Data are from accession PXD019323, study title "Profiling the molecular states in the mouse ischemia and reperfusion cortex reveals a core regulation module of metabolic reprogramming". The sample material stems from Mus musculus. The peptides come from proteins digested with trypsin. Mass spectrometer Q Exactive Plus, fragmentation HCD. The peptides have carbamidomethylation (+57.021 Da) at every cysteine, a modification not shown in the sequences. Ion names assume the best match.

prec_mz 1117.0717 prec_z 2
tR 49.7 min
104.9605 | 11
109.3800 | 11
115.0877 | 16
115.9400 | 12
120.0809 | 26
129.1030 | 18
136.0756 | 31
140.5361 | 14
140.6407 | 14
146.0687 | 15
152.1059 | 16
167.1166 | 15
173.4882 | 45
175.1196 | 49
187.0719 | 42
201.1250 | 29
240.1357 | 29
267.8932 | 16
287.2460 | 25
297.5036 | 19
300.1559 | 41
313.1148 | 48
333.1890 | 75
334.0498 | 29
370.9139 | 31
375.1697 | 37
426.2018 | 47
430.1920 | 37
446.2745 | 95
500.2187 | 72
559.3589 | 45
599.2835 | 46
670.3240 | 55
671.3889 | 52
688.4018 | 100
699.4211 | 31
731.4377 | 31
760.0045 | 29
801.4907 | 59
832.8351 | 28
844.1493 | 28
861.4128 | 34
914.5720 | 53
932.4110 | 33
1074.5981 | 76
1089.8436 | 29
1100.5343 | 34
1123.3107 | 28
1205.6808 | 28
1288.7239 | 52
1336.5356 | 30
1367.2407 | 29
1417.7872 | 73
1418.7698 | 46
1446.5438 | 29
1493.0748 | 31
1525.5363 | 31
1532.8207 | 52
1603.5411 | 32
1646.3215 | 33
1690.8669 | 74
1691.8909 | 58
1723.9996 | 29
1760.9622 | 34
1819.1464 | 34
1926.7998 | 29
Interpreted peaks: 175.1196: y1 +R | 333.1890: y3 +AS | 446.2745: y4 +L | 559.3589: y5 +I | 688.4018: y6 +E | 801.4907: y7 +I | 914.5720: y8 +L | 1074.5981: y9 +C | 1288.7239: y10 +K(+86.04) | 1417.7872: y11 +E | 1532.8207: y12 +D | 1690.8669: y14 +GT | 187.0719: b2 +DA | 300.1559: b3 +I | 426.2018: b5-H2O
Peptide: DAISGVGTDEK(+86.04)CLIEILASR [90%]
Modified residues: hydroxyisobutyrylation on K11
Theoretical neutral mass: 2232.1308 Da
Error: -0.9 ppm
Explained intensity: 38%
Backbone bonds with an ion: 14 of 19
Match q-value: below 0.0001
Order not shown by the fragments: D1-A2, S4-V6, G7-T8, A18-S19